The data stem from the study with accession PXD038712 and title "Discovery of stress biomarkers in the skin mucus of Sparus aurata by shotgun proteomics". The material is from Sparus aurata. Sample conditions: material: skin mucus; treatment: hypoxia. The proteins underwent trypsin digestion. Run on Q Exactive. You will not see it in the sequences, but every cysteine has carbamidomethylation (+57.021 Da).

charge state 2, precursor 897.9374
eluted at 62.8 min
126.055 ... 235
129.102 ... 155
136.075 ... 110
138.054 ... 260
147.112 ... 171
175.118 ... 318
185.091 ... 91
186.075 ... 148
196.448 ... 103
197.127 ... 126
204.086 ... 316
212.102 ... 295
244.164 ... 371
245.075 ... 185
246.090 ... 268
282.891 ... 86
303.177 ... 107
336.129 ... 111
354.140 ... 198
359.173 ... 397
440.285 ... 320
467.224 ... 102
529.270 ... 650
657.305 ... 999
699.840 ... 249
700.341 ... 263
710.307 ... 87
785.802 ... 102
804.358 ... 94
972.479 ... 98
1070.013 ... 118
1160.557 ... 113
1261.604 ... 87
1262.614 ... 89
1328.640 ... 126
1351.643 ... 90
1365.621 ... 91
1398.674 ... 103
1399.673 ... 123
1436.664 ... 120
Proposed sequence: ESHLNELNITDPEQR - 0.99
Modified residues: none; Monoisotopic mass: 1793.8544 Da; Backbone bonds with an ion: 7 of 14; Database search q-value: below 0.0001; Protein: SAM and SH3 domain containing 3 (SASH3, A0A671W359); Protein positions: 285-299; Organism: Sparus aurata; Precursor neutral mass: 1793.860 Da; Residues whose order the peaks leave open: E1-H3, N5-E6, N8-D11, P12-E13
Explained peaks:
mz,ion
175.118,y1
303.177,y2
336.129,b3-H2O
354.140,b3
467.224,b4
529.270,y4
710.307,b6
972.479,y8
1328.640,y11